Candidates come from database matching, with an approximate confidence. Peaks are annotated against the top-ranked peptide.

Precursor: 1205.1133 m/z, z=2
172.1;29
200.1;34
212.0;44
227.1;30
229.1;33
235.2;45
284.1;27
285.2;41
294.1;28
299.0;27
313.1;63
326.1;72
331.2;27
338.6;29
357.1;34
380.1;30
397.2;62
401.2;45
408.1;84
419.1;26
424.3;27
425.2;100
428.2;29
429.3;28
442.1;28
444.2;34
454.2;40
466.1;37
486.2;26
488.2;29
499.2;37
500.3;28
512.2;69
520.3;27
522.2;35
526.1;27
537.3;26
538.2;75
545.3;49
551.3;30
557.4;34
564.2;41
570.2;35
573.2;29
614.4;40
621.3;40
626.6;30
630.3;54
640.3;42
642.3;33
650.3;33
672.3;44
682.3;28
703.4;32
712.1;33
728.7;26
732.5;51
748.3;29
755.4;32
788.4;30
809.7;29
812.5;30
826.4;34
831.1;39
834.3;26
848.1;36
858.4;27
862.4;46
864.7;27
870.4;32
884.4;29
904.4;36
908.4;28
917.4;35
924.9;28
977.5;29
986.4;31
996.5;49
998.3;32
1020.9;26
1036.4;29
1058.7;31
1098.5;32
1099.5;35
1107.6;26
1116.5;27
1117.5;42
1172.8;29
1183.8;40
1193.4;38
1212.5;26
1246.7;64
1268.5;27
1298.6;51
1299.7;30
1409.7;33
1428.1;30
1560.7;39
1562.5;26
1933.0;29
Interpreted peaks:
mz,ion
294.1,y2
512.2,y4
812.5,y7
1098.5,y10
1298.6,y12
200.1,b2
313.1,b3
424.3,y3-NH3
564.2,b6-NH3
621.3,b7-NH3
172.1,a2
285.2,a3
1299.7,y12 13C
Candidates: {"QALPNGGVIFNSLNGDSNVAFFK": "strong"}
Mods: none
Theoretical neutral mass: 2408.2125 Da
Error: -0.2 ppm
Share of listed intensity explained: 14%
Bond coverage: 7 of 22
Organism: Trichodesmium erythraeum
Precursor neutral mass: 2408.212 Da
Order not fixed by the main ion series: Q1-A2, P4-N11, S12-L13, N14-D16, S17-V19, A20-F21, F22-K23

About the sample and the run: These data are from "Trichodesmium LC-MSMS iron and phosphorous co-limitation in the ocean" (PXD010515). The sample material stems from Trichodesmium erythraeum IMS101. Sample details: strain: IMS101. The protease here was trypsin. Measured on Orbitrap Fusion. Fragment m/z values are accurate only to about 0.5.